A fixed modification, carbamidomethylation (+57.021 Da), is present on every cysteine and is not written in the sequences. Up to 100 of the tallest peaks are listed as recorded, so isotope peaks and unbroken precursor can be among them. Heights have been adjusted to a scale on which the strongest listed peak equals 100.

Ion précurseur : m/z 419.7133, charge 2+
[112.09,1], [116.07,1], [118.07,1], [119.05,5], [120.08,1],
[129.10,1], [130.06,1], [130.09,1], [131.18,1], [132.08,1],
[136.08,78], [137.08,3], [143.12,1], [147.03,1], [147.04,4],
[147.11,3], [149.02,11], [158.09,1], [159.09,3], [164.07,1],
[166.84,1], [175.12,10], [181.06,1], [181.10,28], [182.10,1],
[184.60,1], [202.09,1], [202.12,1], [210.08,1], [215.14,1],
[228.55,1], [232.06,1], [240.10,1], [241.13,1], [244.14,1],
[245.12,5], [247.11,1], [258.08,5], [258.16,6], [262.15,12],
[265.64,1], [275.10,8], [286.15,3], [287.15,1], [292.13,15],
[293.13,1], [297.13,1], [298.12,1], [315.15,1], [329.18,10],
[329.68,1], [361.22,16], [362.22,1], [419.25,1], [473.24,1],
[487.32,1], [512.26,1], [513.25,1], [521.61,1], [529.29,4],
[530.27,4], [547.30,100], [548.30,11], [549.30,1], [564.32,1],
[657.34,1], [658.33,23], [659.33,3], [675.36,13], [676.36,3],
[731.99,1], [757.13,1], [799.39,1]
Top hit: YQWVSR
Certainty: 99%
Calculated monoisotopic mass: 837.4133 Da
Precursor mass error: -1.5 ppm
Intensity explained: 80%
Source protein: Vacuolar protein-sorting-associated protein 25 (VPS25, Q9BRG1)
Organism: Homo sapiens
Neutral mass: 837.412 Da
Residues the ladder does not order: none
Matched peaks:
immonium R-NH3	112.09
immonium Y	136.08
immonium Y iso1	137.08
y1-NH3	158.09
immonium W	159.09
y1	175.12
y2-H2O	244.14
y2-NH3	245.12
int(WV-CO)	258.16
y2	262.15
y4-NH3^2	265.64
b2-NH3	275.10
int(WV)	286.15
int(QW-CO)	287.15
b2	292.13
b2 iso1	293.13
int(QW)	315.15
y5-H2O^2	329.18
y5-H2O^2 iso1	329.68
y3	361.22
y3 iso1	362.22
y4-H2O	529.29
y4-NH3	530.27
y4	547.30
y4 iso1	548.30
y4 iso2	549.30
y5-H2O	657.34
y5-NH3	658.33
y5-NH3 iso1	659.33
y5	675.36
y5 iso1	676.36

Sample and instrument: Sample organism: Homo sapiens. Acquired with HCD fragmentation.